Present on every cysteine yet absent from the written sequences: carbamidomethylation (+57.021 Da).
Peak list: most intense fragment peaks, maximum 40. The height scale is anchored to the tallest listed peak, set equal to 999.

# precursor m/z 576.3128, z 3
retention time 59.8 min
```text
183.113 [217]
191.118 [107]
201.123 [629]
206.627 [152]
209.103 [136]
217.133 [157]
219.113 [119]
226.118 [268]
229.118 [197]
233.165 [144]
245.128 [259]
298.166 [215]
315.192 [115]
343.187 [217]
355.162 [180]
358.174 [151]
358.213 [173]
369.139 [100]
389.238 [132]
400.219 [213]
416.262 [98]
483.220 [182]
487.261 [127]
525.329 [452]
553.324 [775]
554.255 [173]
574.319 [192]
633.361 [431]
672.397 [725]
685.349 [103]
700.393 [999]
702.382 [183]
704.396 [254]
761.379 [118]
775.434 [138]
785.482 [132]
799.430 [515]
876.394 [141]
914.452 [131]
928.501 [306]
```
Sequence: RWPLFIDPQEQAVK
Confidence in the match: 0.99
Modified residues: none | Formula: C81H123N21O21 | Calculated monoisotopic mass: 1725.9202 Da | Cleavages seen: 7 of 13 | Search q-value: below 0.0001 | Source protein: Dynein heavy chain (LMXM_28_2880, E9B0B0) | Residues: 3146-3159
Matched peaks:
a2	315.192
b2	343.187
internal PQE	355.162
internal PLF	358.213
y7++	400.219
internal PQEQ	483.220
a4	525.329
b4	553.324
internal PQEQA	554.255
y5	574.319
a5	672.397
y6-NH3	685.349
b5	700.393
y6	702.382
y7	799.430
y8	914.452
b7	928.501

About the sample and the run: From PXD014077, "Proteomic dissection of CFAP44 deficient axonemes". The biological source of the sample is Leishmania mexicana MHOM/GT/2001/U1103. The sample: strain: MHOM/GT/2001/U1103 Cas9 T7; material: flagellar skeletons (axonemes) of promastigotes; genotype: parental (Cas9 T7); extract: detergent- and salt-insoluble flagellar skeleton fraction. The peptides come from proteins digested with trypsin. Which instrument and fragmentation? Q Exactive and HCD.